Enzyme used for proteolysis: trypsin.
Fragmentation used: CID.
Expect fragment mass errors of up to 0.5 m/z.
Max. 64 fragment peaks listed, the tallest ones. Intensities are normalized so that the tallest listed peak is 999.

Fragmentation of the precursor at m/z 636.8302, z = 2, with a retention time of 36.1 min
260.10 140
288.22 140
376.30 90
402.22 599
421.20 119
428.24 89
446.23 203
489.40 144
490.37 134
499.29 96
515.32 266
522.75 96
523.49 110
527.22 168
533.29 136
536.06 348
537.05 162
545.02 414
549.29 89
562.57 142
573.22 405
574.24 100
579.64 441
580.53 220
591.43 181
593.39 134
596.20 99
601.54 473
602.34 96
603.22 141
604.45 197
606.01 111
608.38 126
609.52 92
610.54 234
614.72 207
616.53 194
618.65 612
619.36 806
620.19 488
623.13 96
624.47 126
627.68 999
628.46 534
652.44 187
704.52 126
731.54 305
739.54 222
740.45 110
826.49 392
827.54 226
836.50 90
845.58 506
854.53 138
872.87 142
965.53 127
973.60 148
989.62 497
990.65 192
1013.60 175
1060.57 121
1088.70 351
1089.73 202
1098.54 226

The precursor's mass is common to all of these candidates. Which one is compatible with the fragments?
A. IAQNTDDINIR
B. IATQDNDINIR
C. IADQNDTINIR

C - IADQNDTINIR.

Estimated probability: 0.99
Marked peaks:
288.22 → y(2)
402.22 → y(3)
428.24 → b(4)
515.32 → y(4)
545.02 → y(9)++
616.53 → y(5)
627.68 → p-H2O++
731.54 → y(6)
845.58 → y(7)
854.53 → b(8)-NH3
973.60 → y(8)
1088.70 → y(9)
1089.73 → y(9) 13C
1098.54 → b(10)